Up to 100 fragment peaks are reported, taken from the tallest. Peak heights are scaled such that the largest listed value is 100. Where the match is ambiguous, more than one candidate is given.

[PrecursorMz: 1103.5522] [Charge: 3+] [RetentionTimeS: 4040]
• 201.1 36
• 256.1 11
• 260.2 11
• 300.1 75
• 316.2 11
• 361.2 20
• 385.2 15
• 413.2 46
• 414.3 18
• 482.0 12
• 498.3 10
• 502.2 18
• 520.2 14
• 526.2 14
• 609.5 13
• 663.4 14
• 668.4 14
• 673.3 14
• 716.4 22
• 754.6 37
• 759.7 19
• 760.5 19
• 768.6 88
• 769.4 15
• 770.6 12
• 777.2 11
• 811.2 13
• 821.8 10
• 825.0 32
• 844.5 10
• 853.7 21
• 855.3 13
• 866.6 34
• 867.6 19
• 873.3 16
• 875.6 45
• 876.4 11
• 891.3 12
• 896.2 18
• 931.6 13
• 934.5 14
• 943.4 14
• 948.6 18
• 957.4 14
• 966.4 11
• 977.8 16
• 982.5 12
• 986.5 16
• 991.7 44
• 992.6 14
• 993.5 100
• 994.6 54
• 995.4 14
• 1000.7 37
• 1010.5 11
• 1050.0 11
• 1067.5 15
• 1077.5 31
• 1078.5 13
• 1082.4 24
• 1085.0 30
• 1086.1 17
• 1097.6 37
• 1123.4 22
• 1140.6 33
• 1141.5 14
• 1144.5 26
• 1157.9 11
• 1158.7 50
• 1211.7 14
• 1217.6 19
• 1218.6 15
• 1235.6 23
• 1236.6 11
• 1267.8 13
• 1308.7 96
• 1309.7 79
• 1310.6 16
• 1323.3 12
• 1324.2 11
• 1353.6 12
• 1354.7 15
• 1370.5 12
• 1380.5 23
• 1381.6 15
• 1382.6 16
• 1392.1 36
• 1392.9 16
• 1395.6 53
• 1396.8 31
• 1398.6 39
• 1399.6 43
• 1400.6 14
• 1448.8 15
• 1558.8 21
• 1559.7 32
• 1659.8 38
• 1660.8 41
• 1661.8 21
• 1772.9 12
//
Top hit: AEVLIHNN(+0.98)ADGTYHITYSPAFPGTYTITIK, 30%; or AEVLIHN(+0.98)NADGTYHITYSPAFPGTYTITIK, 15%; or other, 55%
The doubt is over which residue is modified.
Precursor neutral mass: 3307.635 Da
Peaks accounted for (first sequence): 201.1: b(2) | 260.2: y(2) | 300.1: b(3) | 361.2: y(3) | 385.2: a(4) | 413.2: b(4) | 414.3: b(4) isotope | 498.3: a(5) | 526.2: b(5) | 663.4: b(6) | 875.6: b(16) 2+ | 948.6: b(17)-H2O 2+ | 957.4: b(17) 2+ | 966.4: y(26) 3+ | 993.5: y(9) | 994.6: y(9) isotope | 1000.7: b(18) 2+ | 1050.0: b(19) 2+ | 1085.0: b(20) 2+ | 1097.6: p-H2O 3+ | 1140.6: y(10) | 1141.5: y(10) isotope | 1158.7: b(21) 2+ | 1211.7: y(11) | 1235.6: b(23) 2+ | 1308.7: y(12) | 1309.7: y(12) isotope | 1392.1: y(25) 2+ | 1395.6: y(13) | 1396.8: y(13) isotope | 1399.6: b(13) | 1400.6: b(13) isotope | 1448.8: y(26) 2+ | 1558.8: y(14) | 1659.8: y(15) | 1660.8: y(15) isotope | 1772.9: y(16)

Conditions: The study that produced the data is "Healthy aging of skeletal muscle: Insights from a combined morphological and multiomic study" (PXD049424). Sample origin: Homo sapiens. Conditions of this sample: material: skeletal muscle biopsy; clinical group: healthy (no neuromuscular disorder); extract: whole tissue protein lysate, tryptic digest. The proteins had been digested by trypsin. How were the spectra acquired? On Orbitrap Fusion Lumos, using HCD. The fragment scans are low resolution (about ±0.5 m/z).